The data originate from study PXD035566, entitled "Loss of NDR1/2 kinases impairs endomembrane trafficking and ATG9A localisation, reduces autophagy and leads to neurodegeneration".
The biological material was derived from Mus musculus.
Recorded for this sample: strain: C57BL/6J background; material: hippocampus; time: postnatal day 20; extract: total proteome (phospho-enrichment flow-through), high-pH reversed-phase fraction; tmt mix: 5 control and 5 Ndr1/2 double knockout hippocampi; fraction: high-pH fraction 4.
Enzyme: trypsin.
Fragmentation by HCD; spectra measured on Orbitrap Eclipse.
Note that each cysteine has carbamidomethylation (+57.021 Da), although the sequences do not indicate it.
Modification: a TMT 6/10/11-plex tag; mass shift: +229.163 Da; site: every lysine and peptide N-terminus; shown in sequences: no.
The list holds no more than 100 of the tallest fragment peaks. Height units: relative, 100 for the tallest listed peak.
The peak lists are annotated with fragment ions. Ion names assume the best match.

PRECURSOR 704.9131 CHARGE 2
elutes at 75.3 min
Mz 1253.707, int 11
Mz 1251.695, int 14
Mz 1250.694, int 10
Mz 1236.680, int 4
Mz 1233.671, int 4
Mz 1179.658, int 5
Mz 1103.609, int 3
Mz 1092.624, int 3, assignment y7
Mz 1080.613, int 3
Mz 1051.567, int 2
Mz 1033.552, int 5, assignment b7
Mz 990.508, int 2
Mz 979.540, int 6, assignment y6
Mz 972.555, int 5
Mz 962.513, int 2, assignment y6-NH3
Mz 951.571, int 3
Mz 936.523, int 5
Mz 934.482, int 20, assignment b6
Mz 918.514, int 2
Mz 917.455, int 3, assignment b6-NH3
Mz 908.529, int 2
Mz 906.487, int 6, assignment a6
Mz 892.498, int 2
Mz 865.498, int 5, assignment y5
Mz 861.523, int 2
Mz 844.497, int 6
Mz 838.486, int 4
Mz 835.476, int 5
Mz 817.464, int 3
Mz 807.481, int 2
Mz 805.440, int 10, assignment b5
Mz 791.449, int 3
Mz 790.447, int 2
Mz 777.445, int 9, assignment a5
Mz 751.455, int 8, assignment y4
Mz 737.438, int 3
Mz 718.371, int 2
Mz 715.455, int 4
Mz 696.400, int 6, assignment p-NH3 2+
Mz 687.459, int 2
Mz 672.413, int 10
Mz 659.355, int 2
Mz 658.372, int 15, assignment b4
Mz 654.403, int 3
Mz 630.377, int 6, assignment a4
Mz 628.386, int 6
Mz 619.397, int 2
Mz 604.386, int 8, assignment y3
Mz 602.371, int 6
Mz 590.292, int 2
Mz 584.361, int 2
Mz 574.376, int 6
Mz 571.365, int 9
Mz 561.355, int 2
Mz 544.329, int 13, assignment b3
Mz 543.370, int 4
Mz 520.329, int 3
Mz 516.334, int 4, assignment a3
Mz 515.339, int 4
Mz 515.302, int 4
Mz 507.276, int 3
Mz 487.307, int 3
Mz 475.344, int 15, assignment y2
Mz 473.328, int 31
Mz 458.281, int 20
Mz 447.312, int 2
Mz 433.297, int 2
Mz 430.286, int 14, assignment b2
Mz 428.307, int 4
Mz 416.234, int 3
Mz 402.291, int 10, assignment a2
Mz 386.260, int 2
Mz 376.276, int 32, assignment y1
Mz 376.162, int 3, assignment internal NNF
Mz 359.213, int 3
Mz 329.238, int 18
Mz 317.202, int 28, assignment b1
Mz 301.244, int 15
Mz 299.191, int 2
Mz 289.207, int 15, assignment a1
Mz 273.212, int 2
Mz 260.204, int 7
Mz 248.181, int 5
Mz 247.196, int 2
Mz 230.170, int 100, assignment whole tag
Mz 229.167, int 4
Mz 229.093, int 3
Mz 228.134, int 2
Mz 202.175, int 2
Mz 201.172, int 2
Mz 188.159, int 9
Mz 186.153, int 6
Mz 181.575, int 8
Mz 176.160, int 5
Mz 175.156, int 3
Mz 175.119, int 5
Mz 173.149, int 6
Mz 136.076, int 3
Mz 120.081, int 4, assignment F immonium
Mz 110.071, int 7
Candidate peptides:
1. SINNFEVK	high
Modifications: only the fixed ones | Chemical formula: C58[13C]8H107N13[15N]2O18 | Monoisotopic mass: 1407.8128 Da | Error: -0.8 ppm | Bond coverage: 7 of 7 | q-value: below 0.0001 | Protein match: Caspase-3 (Casp3, P70677) | Position in protein: 12-19 | Observed mass: 1407.812 Da
Looks chimeric with: EGVLYVGSK [z=2] - 416.234: b2, 515.302: b3, 520.329: y3, 619.397: y4, 628.386: b4, 791.449: b5